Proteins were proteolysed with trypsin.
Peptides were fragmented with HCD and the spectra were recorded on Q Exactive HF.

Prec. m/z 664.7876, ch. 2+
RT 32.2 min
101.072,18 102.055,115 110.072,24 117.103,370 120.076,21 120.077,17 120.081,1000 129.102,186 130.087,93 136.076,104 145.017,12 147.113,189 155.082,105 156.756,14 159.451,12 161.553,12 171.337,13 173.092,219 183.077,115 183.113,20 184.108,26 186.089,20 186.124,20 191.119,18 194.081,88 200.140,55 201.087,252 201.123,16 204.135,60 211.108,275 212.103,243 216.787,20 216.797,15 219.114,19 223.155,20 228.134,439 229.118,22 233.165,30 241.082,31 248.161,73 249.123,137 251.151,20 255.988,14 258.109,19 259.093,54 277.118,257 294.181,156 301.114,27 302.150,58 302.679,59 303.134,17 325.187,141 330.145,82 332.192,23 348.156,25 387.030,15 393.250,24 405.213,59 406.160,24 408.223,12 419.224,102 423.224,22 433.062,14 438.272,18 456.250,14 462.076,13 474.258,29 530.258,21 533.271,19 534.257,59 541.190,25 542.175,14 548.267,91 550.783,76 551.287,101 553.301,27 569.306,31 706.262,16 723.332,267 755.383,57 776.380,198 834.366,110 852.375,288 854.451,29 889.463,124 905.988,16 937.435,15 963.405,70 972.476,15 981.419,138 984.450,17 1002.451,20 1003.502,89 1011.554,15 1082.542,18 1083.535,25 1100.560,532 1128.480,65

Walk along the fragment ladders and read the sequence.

The precursor has m/z 664.7876 and charge 2+, which gives a neutral mass of 1327.561 Da.

y ladder, starting at 19.018 for water plus a proton, read from the C-terminus:
y1 147.113: +128.095 = K
y2 294.181: +147.068 = F
y3 423.224: +129.043 = E
y4 551.287: +128.063 = Q
y6 723.332: +172.045 = maybe D + G; order not shown
y7 852.375: +129.043 = E
y8 981.419: +129.044 = E
y9 1128.480: +147.061 = F
MH+ exceeds the last y ion by 200.09, corresponding to maybe A + E; order not shown

b series (read from the N-terminus; start 1.007, a proton):
b2 201.087: +200.080 = maybe A + E, or C + P; order not shown
b3 348.156: +147.069 = F

Combined: <gap 200.080>FEE<gap 172.045>QEFK. These steps give only the mass of each gap.

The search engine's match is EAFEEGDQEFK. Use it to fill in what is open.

200.080 = EA (calculated 200.080)
172.045 = GD (calculated 172.048)
Peptide mass: 1327.557 Da (calculated).

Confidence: 99%
Peaks accounted for: imm. Q 101.072, a1 102.055, imm. F 120.081, y1-H2O 129.102, y1-NH3 130.087, y1 147.113, a2 173.092, b2-H2O 183.077, AF-CO internal 191.119, b2 201.087, AF internal 219.114, EE-H2O internal 241.082, FE-CO internal 249.123, QE internal 258.109, EE internal 259.093, FE internal 277.118, y2 294.181, GDQ internal 301.114, b3-H2O 330.145, b3 348.156, y3-H2O 405.213, FEE internal 406.160, y3 423.224, y4-H2O 533.271, y4-NH3 534.257, y4 551.287, y6 723.332, y7-H2O 834.366, y7 852.375, y8-H2O 963.405, y8 981.419, y9 1128.480